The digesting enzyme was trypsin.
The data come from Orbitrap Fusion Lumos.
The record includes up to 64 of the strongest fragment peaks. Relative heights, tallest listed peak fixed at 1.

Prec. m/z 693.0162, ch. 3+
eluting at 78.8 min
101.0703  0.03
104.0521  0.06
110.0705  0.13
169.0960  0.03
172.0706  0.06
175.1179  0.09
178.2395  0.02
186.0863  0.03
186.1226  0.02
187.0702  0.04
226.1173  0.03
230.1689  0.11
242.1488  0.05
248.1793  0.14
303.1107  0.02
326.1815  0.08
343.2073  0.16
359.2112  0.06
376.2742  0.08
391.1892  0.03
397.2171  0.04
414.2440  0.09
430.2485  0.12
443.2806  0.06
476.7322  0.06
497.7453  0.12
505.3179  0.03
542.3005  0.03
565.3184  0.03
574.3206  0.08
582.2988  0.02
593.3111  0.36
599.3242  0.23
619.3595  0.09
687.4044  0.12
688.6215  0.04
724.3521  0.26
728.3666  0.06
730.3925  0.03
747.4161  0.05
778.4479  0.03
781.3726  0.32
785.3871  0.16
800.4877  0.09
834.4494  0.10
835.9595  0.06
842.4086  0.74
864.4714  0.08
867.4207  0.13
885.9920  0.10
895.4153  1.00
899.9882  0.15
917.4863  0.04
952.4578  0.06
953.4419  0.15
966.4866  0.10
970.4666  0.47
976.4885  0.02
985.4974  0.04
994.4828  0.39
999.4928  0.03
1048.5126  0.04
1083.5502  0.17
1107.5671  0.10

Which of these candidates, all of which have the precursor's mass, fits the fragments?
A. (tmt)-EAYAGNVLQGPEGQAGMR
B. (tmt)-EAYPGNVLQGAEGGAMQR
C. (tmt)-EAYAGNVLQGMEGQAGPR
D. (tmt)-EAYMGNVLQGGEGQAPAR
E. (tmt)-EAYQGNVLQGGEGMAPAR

Best fit: D
Number of matched b and y ions: 4 for A, 4 for B, 4 for C, 18 for D and 6 for E.

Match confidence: very high
Peak assignments: 175.1179 = y1 | 343.2073 = y3 | 414.2440 = y4 | 542.3005 = y5 | 599.3242 = y6 | 728.3666 = y7 | 785.3871 = y8 | 842.4086 = y9 | 970.4666 = y10 | 1083.5502 = y11 | 359.2112 = b1 | 430.2485 = b2 | 593.3111 = b3 | 724.3521 = b4 | 781.3726 = b5 | 895.4153 = b6 | 994.4828 = b7 | 1107.5671 = b8 | 326.1815 = y3-NH3 | 397.2171 = y4-NH3 | 582.2988 = y6-NH3 | 952.4578 = y10-H2O | 953.4419 = y10-NH3 | 476.7322 = y10-H2O 2+ | 565.3184 = a3 | 867.4207 = a6 | 966.4866 = a7 | 169.0960 = internal AP | 172.0706 = internal GN | 186.0863 = internal QG | 187.0702 = internal GE | 242.1488 = internal LQ | 303.1107 = internal MGN | 101.0703 = imm Q | 104.0521 = imm M | 230.1689 = whole tag